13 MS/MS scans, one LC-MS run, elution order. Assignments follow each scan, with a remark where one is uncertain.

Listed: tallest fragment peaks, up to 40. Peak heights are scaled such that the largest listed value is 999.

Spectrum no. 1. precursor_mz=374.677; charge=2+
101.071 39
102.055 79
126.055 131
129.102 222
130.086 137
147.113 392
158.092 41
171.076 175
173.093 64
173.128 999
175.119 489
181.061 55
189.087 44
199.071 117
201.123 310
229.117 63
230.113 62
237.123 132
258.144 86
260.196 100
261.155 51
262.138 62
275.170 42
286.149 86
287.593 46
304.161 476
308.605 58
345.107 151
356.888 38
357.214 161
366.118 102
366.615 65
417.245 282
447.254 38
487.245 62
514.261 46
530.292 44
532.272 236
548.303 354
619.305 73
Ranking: not identified

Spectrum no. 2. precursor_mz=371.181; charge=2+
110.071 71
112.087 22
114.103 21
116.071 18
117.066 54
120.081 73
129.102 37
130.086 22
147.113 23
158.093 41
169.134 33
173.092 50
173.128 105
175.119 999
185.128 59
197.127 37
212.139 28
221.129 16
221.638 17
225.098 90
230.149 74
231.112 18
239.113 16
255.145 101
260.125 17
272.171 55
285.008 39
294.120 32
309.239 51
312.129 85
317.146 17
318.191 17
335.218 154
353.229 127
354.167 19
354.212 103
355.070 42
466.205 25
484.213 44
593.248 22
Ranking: not identified

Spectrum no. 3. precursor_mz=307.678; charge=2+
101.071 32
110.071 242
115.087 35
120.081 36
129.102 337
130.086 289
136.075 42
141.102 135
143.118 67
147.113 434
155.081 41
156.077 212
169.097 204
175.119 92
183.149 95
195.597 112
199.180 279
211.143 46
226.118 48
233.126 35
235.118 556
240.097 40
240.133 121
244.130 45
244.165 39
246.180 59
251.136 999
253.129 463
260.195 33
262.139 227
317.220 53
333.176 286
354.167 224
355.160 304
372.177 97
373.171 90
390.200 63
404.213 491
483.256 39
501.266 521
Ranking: no confident match

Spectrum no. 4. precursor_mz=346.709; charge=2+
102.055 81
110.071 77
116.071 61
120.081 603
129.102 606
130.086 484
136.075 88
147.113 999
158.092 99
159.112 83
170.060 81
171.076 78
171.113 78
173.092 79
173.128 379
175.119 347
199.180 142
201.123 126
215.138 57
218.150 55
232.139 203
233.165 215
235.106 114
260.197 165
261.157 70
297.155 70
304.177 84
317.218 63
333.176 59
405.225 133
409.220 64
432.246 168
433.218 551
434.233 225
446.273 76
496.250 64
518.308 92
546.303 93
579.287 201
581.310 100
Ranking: unassigned

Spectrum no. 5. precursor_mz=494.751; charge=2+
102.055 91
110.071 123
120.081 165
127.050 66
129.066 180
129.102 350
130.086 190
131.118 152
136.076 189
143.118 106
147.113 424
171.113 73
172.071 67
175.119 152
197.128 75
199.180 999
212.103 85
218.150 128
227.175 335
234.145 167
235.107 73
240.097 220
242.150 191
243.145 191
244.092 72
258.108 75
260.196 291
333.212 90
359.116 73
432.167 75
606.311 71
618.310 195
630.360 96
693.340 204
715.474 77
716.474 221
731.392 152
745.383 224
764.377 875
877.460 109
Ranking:
#1 EQINEDIK: 75%
#2 something unlisted: 25%
Annotated peaks: 102.055: a(1), 129.102: y(1)-H2O, 130.086: y(1)-NH3, 147.113: y(1), 240.097: b(2)-H2O, 258.108: b(2), 260.196: y(2), 359.116: internal NED, 618.310: y(5), 731.392: y(6)

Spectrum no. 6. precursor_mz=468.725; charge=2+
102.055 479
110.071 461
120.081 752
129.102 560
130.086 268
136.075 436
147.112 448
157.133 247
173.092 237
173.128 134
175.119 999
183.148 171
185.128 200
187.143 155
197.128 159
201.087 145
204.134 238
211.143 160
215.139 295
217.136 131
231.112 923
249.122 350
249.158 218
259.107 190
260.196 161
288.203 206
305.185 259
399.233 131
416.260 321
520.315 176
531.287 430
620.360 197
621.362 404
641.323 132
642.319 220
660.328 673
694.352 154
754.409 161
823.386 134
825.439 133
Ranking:
#1 EFEDQIR: 95%
Monoisotopic mass: 935.4349 Da
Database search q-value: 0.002
Annotated peaks: 102.055: a(1), 120.081: imm F, 175.119: y(1), 249.122: a(2), 259.107: b(2)-H2O, 288.203: y(2), 399.233: y(3)-NH3, 416.260: y(3), 531.287: y(4), 642.319: y(5)-H2O, 660.328: y(5)

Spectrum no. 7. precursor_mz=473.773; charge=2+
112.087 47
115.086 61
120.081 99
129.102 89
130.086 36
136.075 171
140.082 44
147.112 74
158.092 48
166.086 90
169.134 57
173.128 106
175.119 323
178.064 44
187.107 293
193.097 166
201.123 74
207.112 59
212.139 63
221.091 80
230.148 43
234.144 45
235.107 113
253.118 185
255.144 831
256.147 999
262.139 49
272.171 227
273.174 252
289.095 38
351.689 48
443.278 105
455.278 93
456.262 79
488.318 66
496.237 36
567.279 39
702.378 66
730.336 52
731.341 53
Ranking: unassigned

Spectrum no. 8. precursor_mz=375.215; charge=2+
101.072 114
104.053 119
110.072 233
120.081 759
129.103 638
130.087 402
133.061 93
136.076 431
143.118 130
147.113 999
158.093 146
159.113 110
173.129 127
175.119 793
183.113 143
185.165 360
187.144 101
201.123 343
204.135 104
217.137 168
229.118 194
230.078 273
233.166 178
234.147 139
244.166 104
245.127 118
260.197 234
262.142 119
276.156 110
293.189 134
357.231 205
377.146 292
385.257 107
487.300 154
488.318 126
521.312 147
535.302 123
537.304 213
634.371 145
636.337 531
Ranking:
#1 TGMSILK: 55%
#2 LSM[Oxidation]AAIK: 25%
#3 something unlisted: 20%
Another sequence also explains some of the peaks.
Annotated peaks under the best match: 104.053: imm M, 129.103: y(1)-H2O, 130.087: y(1)-NH3, 147.113: y(1), 260.197: y(2), 377.146: b(4)

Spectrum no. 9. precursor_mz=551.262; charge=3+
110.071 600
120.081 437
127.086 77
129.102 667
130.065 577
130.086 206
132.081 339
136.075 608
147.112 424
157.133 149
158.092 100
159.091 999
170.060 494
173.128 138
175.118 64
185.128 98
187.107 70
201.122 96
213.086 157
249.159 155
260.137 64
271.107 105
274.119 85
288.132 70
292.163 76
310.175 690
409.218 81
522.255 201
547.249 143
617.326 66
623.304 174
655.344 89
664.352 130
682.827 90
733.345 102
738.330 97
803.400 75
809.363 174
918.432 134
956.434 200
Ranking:
#1 WTSALHFADTPDYK: 99%
Monoisotopic mass: 1650.7678 Da
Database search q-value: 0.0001
Annotated peaks: 110.071: imm H, 120.081: imm F, 129.102: y(1)-H2O, 130.086: y(1)-NH3, 136.075: imm Y, 147.112: y(1), 157.133: internal AL-CO, 159.091: imm W, 185.128: internal AL, 213.086: internal PD, 260.137: a(2), 288.132: b(2), 292.163: y(2)-H2O, 310.175: y(2), 409.218: internal SALH, 522.255: y(4), 547.249: y(9)++, 623.304: y(5), 682.827: y(12)++, 733.345: y(13)++, 738.330: y(6), 809.363: y(7), 956.434: y(8)

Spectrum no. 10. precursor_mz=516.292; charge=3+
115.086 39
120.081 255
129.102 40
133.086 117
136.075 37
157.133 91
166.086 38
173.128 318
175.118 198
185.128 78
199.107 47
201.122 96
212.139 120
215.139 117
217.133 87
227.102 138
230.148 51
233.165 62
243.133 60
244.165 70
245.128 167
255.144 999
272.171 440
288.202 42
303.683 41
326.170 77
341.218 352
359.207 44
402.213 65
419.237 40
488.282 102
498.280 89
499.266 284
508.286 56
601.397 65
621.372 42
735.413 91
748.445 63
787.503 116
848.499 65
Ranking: unidentified

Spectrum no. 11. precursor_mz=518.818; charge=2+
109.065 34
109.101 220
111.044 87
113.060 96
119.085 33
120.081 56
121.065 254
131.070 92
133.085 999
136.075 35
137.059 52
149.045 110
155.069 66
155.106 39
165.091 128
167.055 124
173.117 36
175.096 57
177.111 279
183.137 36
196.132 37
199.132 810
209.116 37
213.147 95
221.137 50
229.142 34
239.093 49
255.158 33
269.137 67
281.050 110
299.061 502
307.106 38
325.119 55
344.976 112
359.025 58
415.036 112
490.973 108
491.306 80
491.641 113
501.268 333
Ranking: no confident match

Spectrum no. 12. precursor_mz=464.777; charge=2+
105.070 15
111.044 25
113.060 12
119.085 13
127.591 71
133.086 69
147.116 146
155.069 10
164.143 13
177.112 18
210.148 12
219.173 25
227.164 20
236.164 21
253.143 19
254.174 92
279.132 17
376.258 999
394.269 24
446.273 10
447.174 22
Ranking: unidentified

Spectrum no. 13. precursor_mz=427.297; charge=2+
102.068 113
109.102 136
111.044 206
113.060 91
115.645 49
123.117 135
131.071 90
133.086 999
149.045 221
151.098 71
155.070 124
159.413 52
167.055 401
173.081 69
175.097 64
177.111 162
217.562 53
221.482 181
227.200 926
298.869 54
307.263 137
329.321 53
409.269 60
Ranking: unknown

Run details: Material from Arabidopsis thaliana was analysed. Anthers at flower stages 12-15 were collected; proteins were immunoprecipitated via the FLAG or GFP tag and analysed by LC-MS/MS on an LTQ instrument. Cleavage enzyme: trypsin. The spectra come from LTQ, and fragmentation was by HCD.